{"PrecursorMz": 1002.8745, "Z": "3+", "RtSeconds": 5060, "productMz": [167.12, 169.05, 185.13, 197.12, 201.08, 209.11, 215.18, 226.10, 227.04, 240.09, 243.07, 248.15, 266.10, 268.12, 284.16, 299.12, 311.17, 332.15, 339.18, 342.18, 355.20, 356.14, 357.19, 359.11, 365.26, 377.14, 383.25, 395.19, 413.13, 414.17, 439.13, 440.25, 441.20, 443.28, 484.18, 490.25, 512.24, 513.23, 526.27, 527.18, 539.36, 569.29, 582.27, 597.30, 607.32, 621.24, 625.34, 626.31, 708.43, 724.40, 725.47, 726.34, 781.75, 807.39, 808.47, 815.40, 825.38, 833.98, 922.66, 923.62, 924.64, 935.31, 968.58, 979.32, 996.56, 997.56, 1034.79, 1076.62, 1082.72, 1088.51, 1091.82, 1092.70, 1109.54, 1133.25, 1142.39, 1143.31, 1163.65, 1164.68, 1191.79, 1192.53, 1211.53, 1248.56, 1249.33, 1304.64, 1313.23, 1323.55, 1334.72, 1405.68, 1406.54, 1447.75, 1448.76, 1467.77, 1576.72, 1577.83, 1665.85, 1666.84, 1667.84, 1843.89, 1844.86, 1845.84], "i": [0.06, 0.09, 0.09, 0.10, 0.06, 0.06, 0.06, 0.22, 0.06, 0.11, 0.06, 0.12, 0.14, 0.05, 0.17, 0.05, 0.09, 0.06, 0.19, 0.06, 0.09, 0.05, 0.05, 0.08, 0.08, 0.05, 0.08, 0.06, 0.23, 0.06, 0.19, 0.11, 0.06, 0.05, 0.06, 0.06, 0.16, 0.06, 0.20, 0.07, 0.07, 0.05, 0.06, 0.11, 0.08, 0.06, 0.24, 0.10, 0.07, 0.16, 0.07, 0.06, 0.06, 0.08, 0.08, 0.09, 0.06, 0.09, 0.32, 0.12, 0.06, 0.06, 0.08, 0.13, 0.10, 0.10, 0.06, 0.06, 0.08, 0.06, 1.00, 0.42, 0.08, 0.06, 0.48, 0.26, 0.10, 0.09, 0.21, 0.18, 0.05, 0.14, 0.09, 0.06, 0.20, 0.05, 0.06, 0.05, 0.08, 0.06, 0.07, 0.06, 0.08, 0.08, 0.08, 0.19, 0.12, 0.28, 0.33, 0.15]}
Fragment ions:
m/z 169.05: a2
m/z 197.12: b2
m/z 248.15: y2
m/z 266.10: b3-H2O
m/z 284.16: b3
m/z 311.17: y5 2+
m/z 355.20: a4
m/z 359.11: y3-H2O
m/z 365.26: b4-H2O
m/z 377.14: y3
m/z 383.25: b4
m/z 490.25: y4
m/z 512.24: b5
m/z 513.23: b5 isotope
m/z 526.27: y13 3+ or b10 2+
m/z 597.30: a6
m/z 607.32: b6-H2O
m/z 621.24: y5
m/z 625.34: b6
m/z 626.31: b6 isotope
m/z 724.40: b7
m/z 725.47: b7 isotope
m/z 807.39: b8-H2O
m/z 825.38: b8
m/z 922.66: y16 2+
m/z 979.32: y17 2+
m/z 1076.62: y9
m/z 1082.72: y19-H2O 2+
m/z 1091.82: y19 2+
m/z 1142.39: y20 2+
m/z 1163.65: b11
m/z 1164.68: b11 isotope
m/z 1191.79: y21 2+
m/z 1248.56: y22 2+
m/z 1334.72: y11
m/z 1405.68: y25 2+
m/z 1447.75: y12
m/z 1576.72: y13
m/z 1577.83: y13 isotope
m/z 1843.89: y16
m/z 1844.86: y16 isotope
Suggested sequence: VPSVEIVTPQLPAVEIEEGRLEMIETK
Assignment confidence: 99%
Alternatives: n/a
PTMs: none; Explained intensity: 52%; Bonds covered: 17 of 26; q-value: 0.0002; Source protein: Periaxin (PRX, Q9BXM0); Protein positions: 898-924; Species: Homo sapiens; Neutral mass: 3005.602 Da; Residues whose order the peaks leave open: V1-P2, P9-Q10, P12-V14, G19-E22, T26-K27

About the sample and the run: The material is from Homo sapiens. Digestion protease: trypsin. The spectra come from Orbitrap Fusion Lumos, and fragmentation was by HCD. MS2 resolution: low (0.5 m/z tolerance).